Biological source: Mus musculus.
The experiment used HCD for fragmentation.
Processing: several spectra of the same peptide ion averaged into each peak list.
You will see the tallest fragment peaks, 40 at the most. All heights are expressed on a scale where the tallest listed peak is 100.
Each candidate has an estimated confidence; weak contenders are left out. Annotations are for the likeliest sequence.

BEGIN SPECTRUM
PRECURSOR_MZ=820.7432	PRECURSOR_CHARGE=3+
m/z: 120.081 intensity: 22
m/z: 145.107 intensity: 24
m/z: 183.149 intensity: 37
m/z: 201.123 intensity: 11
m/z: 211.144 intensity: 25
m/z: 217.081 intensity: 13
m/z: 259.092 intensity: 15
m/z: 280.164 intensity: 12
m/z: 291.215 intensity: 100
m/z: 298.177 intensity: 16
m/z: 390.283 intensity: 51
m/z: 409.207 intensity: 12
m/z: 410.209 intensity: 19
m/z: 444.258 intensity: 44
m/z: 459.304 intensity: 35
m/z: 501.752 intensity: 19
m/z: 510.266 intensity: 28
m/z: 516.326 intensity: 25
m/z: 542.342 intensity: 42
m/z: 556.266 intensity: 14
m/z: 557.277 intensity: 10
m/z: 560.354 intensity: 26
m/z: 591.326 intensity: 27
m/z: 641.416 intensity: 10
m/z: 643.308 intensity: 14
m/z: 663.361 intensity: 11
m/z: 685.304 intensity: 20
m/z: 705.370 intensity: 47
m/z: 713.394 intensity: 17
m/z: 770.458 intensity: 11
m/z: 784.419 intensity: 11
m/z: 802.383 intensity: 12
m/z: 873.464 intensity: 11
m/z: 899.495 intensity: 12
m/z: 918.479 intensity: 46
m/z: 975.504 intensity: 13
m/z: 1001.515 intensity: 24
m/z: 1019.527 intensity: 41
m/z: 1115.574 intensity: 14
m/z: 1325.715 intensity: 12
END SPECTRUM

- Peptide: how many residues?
  Residues: 19.

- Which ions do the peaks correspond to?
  [(291.215, "y1"), (390.283, "y2"), (705.370, "b5"), (918.479, "b7"), (444.258, "b3"), (1019.527, "b8"), (183.149, "internal PL-CO"), (459.304, "y3-H3PO4"), (591.326, "b4"), (560.354, "y4-H3PO4"), (211.144, "internal PL"), (1001.515, "b8-H2O"), (145.107, "tag ion"), (120.081, "imm F"), (685.304, "internal PLSEEE"), (298.177, "internal VTP"), (259.092, "internal EE"), (556.266, "internal PLSEE"), (217.081, "internal SE"), (802.383, "b6-NH3"), (280.164, "internal VTP-H2O"), (201.123, "internal VT"), (557.277, "y3")]

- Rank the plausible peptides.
  [+144.1021]-VAEFNNVTPLSEEEVTS[+79.9663]VK[+144.1021]
Posterior probability: 98%
Alternative assignments: nothing close

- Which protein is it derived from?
  Microtubule-associated protein 4 (Map4, P27546), residues 496 to 514.

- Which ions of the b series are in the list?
  b3, b4, b5, b7 and b8.

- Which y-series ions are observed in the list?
  y1, y2 and y3.

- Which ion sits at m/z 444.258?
  What appears at m/z 444.258 is b3, namely the first 3 residues (VAE), charge 1+.